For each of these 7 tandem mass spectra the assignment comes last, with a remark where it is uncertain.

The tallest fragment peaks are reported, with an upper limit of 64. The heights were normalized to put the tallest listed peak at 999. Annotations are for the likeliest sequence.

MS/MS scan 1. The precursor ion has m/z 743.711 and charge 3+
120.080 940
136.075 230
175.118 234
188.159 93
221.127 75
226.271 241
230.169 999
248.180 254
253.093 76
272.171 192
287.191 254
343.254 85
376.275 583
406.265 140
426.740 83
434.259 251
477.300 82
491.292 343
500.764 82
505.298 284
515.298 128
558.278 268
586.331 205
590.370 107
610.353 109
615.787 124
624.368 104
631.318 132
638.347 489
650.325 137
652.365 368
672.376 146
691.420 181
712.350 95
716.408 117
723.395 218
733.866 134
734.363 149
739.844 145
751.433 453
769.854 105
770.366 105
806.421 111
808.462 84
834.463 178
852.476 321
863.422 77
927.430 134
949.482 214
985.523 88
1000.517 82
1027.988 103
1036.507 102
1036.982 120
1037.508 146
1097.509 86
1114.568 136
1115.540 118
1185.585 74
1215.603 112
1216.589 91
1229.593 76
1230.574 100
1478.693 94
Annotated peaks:
376.275	y1 +K[TMT6plex]
590.370	y3 +VD
691.420	y4 +T
1000.517	y6 +H[Carbamidomethyl]D
500.764	y6²⁺
1115.540	y7 +D
558.278	y7²⁺
1230.574	y8 +D
615.787	y8²⁺
1478.693	y10 +TF
739.844	y10²⁺
287.191	b1 +[TMT6plex]-G
434.259	b2 +F
505.298	b3 +A
652.365	b4 +F
751.433	b5 +V
852.476	b6 +T
1114.568	b8 +FD
1229.593	b9 +D
712.350	b10²⁺ +H[Carbamidomethyl]
769.854	b11²⁺ +D
927.430	b14²⁺ +TVD
834.463	b6-H2O
406.265	a2
477.300	a3
624.368	a4
120.080	immonium F
230.169	tag ion
Best match: [TMT6plex]-GFAFVTFDDH[Carbamidomethyl]DTVDK[TMT6plex]
Estimated confidence: 0.90

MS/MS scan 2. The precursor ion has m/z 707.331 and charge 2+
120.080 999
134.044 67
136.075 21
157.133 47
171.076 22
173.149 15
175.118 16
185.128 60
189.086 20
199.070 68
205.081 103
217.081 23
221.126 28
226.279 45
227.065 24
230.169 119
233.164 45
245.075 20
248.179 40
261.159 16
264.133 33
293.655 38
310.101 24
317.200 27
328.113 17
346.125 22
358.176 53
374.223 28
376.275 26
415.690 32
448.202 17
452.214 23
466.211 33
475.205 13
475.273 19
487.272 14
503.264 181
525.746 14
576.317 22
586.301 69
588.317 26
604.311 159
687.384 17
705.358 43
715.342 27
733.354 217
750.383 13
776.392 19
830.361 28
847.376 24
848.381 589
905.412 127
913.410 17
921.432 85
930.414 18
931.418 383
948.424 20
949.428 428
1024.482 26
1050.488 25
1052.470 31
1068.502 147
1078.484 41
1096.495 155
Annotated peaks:
134.044	y1 +D
205.081	y2 +A
317.200	b1 +[TMT6plex]-S
374.223	b2 +G
503.264	b3 +E
604.311	b4 +T
733.354	b5 +E
848.381	b6 +D
949.428	b7 +T
1096.495	b8 +F
586.301	b4-H2O
715.342	b5-H2O
931.418	b7-H2O
1078.484	b8-H2O
475.273	a3
576.317	a4
705.358	a5
921.432	a7
1068.502	a8
157.133	internal IA-CO
185.128	internal IA
189.086	internal DT-CO
199.070	internal DT-H2O
217.081	internal DT
227.065	internal ED-H2O
233.164	internal FI-CO
245.075	internal ED
261.159	internal FI
328.113	internal TED-H2O
346.125	internal TED
120.080	immonium F
230.169	tag ion
Best match: [TMT6plex]-SGETEDTFIAD
Estimated confidence: 0.99

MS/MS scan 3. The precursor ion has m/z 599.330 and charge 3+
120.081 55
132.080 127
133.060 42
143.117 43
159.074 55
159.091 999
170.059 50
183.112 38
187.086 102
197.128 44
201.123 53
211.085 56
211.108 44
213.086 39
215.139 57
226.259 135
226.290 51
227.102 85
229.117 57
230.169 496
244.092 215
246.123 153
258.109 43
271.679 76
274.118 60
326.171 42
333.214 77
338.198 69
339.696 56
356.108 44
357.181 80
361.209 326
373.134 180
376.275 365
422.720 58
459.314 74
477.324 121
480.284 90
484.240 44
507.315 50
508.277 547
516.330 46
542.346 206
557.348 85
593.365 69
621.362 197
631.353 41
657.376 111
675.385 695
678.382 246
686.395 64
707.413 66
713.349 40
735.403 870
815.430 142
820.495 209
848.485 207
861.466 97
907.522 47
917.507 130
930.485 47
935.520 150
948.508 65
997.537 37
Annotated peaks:
376.275	y1 +K[TMT6plex]
477.324	y2 +T
675.385	y4 +DT[Dehydrated]
338.198	y4²⁺
861.466	y5 +W
361.209	b1 +[TMT6plex]-M
508.277	b2 +F
621.362	b3 +I
678.382	b4 +G
735.403	b5 +G
848.485	b6 +L
935.520	b7 +S
459.314	y2-H2O
542.346	y3-H2O
271.679	y3-H2O²⁺
657.376	y4-H2O
422.720	y5-NH3²⁺
930.485	y6-H2O
917.507	b7-H2O
333.214	a1
480.284	a2
593.365	a3
707.413	a5
820.495	a6
907.522	a7
183.112	internal LS-H2O
201.123	internal LS
246.123	internal SW-CO
274.118	internal SW
120.081	immonium F
159.091	immonium W
230.169	tag ion
Best match: [TMT6plex]-MFIGGLSWDT[Dehydrated]TK[TMT6plex]
Estimated confidence: 0.70
Other candidates: [TMT6plex]-MFIGGLSWDTT[Dehydrated]K[TMT6plex] [0.10]; [TMT6plex]-MFIGGLSWD[Dehydrated]TTK[TMT6plex] [0.05]
Too few site-determining ions to place the modification firmly.

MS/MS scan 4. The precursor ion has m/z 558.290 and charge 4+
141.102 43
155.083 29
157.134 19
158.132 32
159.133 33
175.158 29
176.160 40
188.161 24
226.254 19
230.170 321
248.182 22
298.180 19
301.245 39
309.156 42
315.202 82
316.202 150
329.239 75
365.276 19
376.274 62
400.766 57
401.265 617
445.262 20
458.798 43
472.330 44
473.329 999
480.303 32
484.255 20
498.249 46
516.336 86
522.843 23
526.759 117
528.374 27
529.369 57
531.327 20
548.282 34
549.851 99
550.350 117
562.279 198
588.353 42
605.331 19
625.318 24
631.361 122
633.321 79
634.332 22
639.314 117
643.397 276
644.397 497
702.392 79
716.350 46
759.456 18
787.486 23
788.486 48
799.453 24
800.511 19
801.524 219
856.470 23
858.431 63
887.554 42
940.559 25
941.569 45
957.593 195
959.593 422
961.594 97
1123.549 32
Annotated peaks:
376.274	y1 +K[TMT6plex]
516.336	y3 +AS[Dehydrated]
631.361	y4 +D
702.392	y5 +A
799.453	y6 +P
856.470	y7 +G
562.279	b3 +[TMT6plex]-ATC[Carbamidomethyl]
633.321	b4 +A
858.431	b6 +PQ
498.249	b7²⁺ +H
526.759	b8²⁺ +G
1123.549	b9 +A
639.314	b11²⁺ +PG
716.350	b13²⁺ +PG
230.170	tag ion
Best match: [TMT6plex]-ATC[Carbamidomethyl]APQHGAPGPGPADAS[Dehydrated]K[TMT6plex]
Estimated confidence: 0.85

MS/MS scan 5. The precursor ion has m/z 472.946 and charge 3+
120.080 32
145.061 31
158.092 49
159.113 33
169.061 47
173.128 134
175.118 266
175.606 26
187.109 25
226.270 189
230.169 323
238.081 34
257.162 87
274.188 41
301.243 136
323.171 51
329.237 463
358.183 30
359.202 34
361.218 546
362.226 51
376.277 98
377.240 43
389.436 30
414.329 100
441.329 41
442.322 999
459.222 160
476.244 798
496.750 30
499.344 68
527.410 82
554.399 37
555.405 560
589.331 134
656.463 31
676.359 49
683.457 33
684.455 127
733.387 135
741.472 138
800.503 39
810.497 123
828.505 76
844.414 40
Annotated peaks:
175.118	y1 +R
274.188	y2 +V
361.218	y3 +S
476.244	y4 +N[Deamidated]
589.331	y5 +I
676.359	y6 +S
733.387	y7 +G
329.237	b1 +[TMT6plex]-V
442.322	b2 +L
555.405	b3 +I
684.455	b4 +E
741.472	b5 +G
828.505	b6 +S
158.092	y1-NH3
257.162	y2-NH3
459.222	y4-NH3
844.414	y8-H2O
810.497	b6-H2O
301.243	a1
414.329	a2
527.410	a3
800.503	a6
145.061	internal GS
159.113	internal SV-CO
187.109	internal SV
230.169	tag ion
Best match: [TMT6plex]-VLIEGSIN[Deamidated]SVR
Estimated confidence: 0.99

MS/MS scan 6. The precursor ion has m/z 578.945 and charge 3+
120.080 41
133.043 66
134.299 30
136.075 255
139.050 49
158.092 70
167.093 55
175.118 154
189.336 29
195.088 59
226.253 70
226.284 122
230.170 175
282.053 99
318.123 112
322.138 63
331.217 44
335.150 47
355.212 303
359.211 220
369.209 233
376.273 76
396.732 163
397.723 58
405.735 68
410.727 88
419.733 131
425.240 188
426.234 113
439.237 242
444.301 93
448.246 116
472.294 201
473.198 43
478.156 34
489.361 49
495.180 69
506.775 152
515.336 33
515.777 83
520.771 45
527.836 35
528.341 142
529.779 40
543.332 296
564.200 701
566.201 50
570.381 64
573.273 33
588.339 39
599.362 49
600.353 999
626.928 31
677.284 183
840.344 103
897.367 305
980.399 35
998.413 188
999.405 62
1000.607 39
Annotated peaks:
175.118	y1 +R
335.150	y2 +C[Carbamidomethyl]
495.180	y3 +C[Carbamidomethyl]
564.200	y4 +S[Dehydrated]
677.284	y5 +L
840.344	y6 +Y
897.367	y7 +G
998.413	y8 +T
359.211	b1 +[TMT6plex]-E
472.294	b2 +L
543.332	b3 +A
600.353	b4 +G
369.209	b5²⁺ +H
419.733	b6²⁺ +T
448.246	b7²⁺ +G
529.779	b8²⁺ +Y
158.092	y1-NH3
318.123	y2-NH3
478.156	y3-NH3
980.399	y8-H2O
410.727	b6-H2O²⁺
439.237	b7-H2O²⁺
520.771	b8-H2O²⁺
331.217	a1
444.301	a2
515.336	a3
573.273	p-NH3³⁺
167.093	internal GH-CO
195.088	internal GH
322.138	internal TGY
133.043	immonium C(cam)
136.075	immonium Y
230.170	tag ion
Best match: [TMT6plex]-ELAGHTGYLS[Dehydrated]C[Carbamidomethyl]C[Carbamidomethyl]R
Estimated confidence: 0.90

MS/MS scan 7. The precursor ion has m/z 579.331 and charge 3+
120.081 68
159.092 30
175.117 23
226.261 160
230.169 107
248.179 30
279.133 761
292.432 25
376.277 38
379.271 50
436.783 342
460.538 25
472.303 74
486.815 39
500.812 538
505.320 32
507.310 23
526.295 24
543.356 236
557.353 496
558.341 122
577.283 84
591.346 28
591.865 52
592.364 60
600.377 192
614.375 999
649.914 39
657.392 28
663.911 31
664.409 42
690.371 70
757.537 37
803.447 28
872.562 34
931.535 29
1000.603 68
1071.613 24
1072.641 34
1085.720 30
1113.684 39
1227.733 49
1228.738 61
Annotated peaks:
279.133	y2 +PY
757.537	b3 +[TMT6plex]-K[TMT6plex]AV
379.271	b3²⁺
872.562	b4 +D
436.783	b4²⁺
472.303	b5²⁺ +A
1000.603	b6 +G
500.812	b6²⁺
1113.684	b7 +L
557.353	b7²⁺
1227.733	b8 +N
614.375	b8²⁺
663.911	b9²⁺ +V
230.169	tag ion
664.409	b9²⁺ M+1
1228.738	b8 M+1
Best match: [TMT6plex]-K[TMT6plex]AVDAGLNVMPY
Estimated confidence: 0.99

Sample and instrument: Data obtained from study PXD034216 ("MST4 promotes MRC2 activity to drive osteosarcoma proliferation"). Source species: Homo sapiens. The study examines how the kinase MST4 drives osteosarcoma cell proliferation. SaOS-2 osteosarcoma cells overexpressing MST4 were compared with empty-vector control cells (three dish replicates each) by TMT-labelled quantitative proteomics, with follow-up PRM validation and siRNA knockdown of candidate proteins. The sample: strain: SaOS-2; material: osteosarcoma cells; tmt mix: MST4 overexpression and empty vector control, three replicates each. The enzyme used for digestion was trypsin. Instrument: Orbitrap Fusion (fragmentation by HCD).